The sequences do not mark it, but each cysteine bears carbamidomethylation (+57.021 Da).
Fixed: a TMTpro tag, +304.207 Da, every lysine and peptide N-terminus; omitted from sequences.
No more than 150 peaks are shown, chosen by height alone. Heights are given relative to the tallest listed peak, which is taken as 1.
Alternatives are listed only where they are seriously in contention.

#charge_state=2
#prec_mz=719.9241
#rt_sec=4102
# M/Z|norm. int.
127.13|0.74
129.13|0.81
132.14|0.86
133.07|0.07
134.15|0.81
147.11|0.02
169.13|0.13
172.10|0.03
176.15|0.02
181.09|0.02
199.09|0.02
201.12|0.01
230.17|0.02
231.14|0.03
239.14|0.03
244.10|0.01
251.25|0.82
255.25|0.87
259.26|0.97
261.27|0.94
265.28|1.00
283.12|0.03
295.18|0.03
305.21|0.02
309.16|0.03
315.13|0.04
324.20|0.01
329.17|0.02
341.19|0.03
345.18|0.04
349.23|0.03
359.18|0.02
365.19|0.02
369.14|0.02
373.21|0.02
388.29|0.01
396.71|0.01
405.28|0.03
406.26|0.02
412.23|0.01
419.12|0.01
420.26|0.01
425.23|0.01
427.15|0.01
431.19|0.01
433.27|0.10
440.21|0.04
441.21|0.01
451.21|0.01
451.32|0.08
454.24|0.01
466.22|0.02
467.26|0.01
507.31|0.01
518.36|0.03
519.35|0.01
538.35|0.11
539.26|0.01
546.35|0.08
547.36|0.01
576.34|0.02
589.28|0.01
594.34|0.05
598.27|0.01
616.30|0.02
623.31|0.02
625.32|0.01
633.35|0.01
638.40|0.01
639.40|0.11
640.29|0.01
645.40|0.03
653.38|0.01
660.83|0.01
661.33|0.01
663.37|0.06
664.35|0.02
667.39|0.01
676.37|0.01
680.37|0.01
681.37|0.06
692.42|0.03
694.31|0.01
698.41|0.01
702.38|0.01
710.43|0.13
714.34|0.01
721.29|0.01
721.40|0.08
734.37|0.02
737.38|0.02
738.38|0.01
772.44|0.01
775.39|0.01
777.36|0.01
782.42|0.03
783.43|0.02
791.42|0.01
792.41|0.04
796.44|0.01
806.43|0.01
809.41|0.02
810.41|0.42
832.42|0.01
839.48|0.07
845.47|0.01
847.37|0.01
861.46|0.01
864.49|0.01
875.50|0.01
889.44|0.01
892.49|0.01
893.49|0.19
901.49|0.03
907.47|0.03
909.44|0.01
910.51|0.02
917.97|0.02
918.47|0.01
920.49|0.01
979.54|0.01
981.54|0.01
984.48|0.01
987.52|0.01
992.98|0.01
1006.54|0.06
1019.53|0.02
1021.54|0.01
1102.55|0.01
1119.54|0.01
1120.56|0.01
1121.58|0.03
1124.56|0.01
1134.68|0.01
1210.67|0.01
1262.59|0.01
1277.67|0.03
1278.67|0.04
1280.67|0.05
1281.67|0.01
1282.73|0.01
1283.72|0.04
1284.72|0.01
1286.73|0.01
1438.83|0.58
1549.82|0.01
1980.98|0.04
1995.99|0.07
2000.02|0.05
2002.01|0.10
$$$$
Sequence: QIPEESK (good)
Formula: C51[13C]14H109N11[15N]4O20; Monoisotopic mass: 1437.8324 Da; Backbone bonds with an ion: 6 of 6; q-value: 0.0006; Neutral mass: 1437.834 Da; Order not fixed by the main ion series: none
Ion assignments:
| m/z | ion |
|---|---|
| 127.13 | reporter ion |
| 129.13 | reporter ion |
| 132.14 | reporter ion |
| 134.15 | reporter ion |
| 305.21 | tag ion |
| 405.28 | a1 |
| 433.27 | b1 |
| 451.32 | y1 |
| 518.36 | a2 |
| 538.35 | y2 |
| 546.35 | b2 |
| 667.39 | y3 |
| 772.44 | b4 |
| 796.44 | y4 |
| 893.49 | y5 |
| 901.49 | b5 |
| 1438.83 | precursor |

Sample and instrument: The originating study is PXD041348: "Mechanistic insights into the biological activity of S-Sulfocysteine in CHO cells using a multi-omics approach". Sample from Cricetulus griseus. Recorded for this sample: run type: fraction series; strain: CHO-K1 GS; material: cells; extract: tryptic peptides, high pH reversed-phase fraction; fraction: fraction 1. Proteolysis was carried out with trypsin. Note that the instrument was timsTOF Pro.